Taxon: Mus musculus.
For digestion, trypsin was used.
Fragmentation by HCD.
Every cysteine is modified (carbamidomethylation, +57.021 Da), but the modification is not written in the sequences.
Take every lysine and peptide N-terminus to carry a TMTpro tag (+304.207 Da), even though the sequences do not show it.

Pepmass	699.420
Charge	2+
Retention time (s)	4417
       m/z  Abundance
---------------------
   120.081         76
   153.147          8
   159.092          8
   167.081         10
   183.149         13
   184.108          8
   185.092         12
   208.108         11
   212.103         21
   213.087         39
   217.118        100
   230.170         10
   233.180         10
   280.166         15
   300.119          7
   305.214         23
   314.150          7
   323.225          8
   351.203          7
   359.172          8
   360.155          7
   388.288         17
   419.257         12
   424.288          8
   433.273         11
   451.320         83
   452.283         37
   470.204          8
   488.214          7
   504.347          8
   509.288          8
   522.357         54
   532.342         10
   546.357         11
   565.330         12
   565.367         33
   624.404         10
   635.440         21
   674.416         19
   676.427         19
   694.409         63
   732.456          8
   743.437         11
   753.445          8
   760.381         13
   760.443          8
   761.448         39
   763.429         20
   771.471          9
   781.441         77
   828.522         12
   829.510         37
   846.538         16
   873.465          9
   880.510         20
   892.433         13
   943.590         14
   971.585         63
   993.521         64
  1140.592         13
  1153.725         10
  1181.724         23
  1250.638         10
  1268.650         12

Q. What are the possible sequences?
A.
1. QLQSPLPLPT	0.98

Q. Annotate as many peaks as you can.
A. y2+ (217.118), tag ion (305.214), b1+ (433.273), b2+ (546.357), b3+ (674.416), b4-H2O+ (743.437), b4+ (761.448), a6+ (943.590), b6+ (971.585), a8+ (1153.725), b8+ (1181.724)

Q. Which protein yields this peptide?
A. DmX-like protein 2 (Dmxl2, Q8BPN8), residues 2189 to 2198.